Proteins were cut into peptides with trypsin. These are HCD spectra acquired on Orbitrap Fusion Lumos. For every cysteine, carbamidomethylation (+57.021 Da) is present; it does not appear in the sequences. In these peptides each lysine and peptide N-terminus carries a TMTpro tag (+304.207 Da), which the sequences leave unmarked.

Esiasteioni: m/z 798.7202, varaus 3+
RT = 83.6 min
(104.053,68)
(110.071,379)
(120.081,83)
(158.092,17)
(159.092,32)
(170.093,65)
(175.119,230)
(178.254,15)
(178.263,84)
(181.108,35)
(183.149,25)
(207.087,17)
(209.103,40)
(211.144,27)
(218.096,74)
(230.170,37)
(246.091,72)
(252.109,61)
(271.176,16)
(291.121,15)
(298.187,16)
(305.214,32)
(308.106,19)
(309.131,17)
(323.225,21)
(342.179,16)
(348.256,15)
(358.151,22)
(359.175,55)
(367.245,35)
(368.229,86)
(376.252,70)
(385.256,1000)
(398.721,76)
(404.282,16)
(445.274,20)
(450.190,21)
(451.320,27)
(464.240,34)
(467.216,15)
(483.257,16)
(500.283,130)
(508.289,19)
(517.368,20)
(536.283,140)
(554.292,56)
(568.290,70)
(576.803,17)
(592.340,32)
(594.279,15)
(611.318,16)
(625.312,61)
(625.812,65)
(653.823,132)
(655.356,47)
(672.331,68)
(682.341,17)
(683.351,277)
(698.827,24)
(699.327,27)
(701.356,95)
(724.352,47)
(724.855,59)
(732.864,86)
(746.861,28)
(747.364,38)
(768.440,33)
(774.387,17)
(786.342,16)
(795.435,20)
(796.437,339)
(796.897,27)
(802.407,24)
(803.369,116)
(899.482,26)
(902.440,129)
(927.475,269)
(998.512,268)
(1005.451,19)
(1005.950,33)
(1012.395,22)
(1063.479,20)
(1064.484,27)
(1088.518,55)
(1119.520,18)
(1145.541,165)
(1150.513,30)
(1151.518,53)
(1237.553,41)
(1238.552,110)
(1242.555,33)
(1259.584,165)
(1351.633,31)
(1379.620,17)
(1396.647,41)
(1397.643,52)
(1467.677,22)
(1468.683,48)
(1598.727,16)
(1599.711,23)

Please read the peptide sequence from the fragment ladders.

Given a precursor m/z of 798.7202 and a charge of 3+, the neutral mass equals 2393.139 Da.

y series, read from the C-terminus, starting from water plus a proton (19.018):
y1 175.119: +156.101 = R
y3 385.256: +210.137 = a gap consistent with L/I + P
y4 500.283: +115.027 = D
y6 672.331: +172.048 = a gap consistent with D + G
y7 803.369: +131.038 = M
y8 902.440: +99.071 = V
y9 1088.518: +186.078 = W
y10 1145.541: +57.023 = G
y11 1259.584: +114.043 = N
y12 1396.647: +137.063 = H
y13 1467.677: +71.030 = A
y14 1598.727: +131.050 = M
From the final y ion to the full peptide (MH+): 795.42 = an unread stretch

The b ladder begins at 1.007 (a proton) and is read from the N-terminus:
b1 376.252: +375.245 = A with the terminal +304.21
b2 536.283: +160.031 = C(+57.02)
b3 683.351: +147.068 = F
b4 796.437: +113.086 = L/I
b5 927.475: +131.038 = M
b6 998.512: +71.037 = A

So far the sequence reads ACFLMAHNGWVM{172.048}D{210.137}R, with masses in place of the unread parts. L is written for L/I.

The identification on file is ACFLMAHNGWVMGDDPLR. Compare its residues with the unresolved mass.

172.048 Da is GD, whose residues add up to 172.048.
210.137 Da is PL, whose residues add up to 210.137.
Whole peptide: calculated 2393.140 Da, measured 2393.139.

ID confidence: 0.99
Fragment ions: 385.256 = y3, 110.071 = immonium H, 796.437 = b4, 683.351 = b3, 927.475 = b5, 998.512 = b6, 175.119 = y1, 1145.541 = y10, 1259.584 = y11, 536.283 = b2, 653.823 = b9^2+, 500.283 = y4, 902.440 = y8, 803.369 = y7, 368.229 = y3-17, 120.081 = immonium F, 568.290 = b7^2+, 376.252 = b1, 104.053 = immonium M, 672.331 = y6, 625.812 = b8^2+ isotope, 252.109 = internal-HN, 625.312 = b8^2+, 1088.518 = y9, 1397.643 = y12 isotope, 655.356 = a3, 1396.647 = y12, 209.103 = internal-AH, 747.364 = b10^2+ isotope, 367.245 = y3-18, 181.108 = internal-AH-28, 1005.950 = b15^2+ isotope, 1242.555 = y11-17, 768.440 = a4, 159.092 = immonium W, 305.214 = intact tag, 746.861 = b10^2+, 211.144 = internal-PL, 699.327 = y12^2+ isotope, 899.482 = a5, 183.149 = internal-PL-28, 698.827 = y12^2+, 358.151 = internal-NGW, 1467.677 = y13, 1005.451 = b15^2+, 308.106 = internal-CF, 508.289 = a2, 158.092 = y1-17, 309.131 = internal-HNG, 1379.620 = y12-17, 483.257 = y4-17, 786.342 = y7-17, 271.176 = y2-17, 1598.727 = y14, 348.256 = a1